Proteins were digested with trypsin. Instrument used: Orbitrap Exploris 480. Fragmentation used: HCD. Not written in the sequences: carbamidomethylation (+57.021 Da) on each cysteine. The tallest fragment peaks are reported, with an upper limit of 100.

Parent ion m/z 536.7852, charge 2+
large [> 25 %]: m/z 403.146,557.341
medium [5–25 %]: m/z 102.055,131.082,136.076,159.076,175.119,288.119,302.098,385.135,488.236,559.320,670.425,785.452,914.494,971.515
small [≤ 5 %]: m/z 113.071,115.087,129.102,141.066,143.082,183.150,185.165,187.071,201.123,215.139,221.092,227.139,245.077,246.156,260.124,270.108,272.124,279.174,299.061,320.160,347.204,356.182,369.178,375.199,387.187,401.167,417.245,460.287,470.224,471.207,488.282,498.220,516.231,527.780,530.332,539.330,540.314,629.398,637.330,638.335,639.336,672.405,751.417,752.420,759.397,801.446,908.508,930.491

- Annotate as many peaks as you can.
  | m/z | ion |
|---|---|
| 175.119 | y1 |
| 246.156 | y2 |
| 347.204 | y3 |
| 460.287 | y4 |
| 557.341 | y5 |
| 279.174 | y5^2+ |
| 670.425 | y6 |
| 785.452 | y7 |
| 914.494 | y8 |
| 971.515 | y9 |
| 159.076 | b2 |
| 288.119 | b3 |
| 403.146 | b4 |
| 516.231 | b5 |
| 539.330 | y5-H2O |
| 540.314 | y5-NH3 |
| 141.066 | b2-H2O |
| 270.108 | b3-H2O |
| 385.135 | b4-H2O |
| 498.220 | b5-H2O |
| 131.082 | a2 |
| 260.124 | a3 |
| 488.236 | a5 |
| 527.780 | prec-H2O^2+ |
| 187.071 | int. GE |
| 215.139 | int. IT |
| 245.077 | int. ED |
| 302.098 | int. GED |
| 102.055 | immonium E |

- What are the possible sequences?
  {"TGEDIPITAR": "confident"}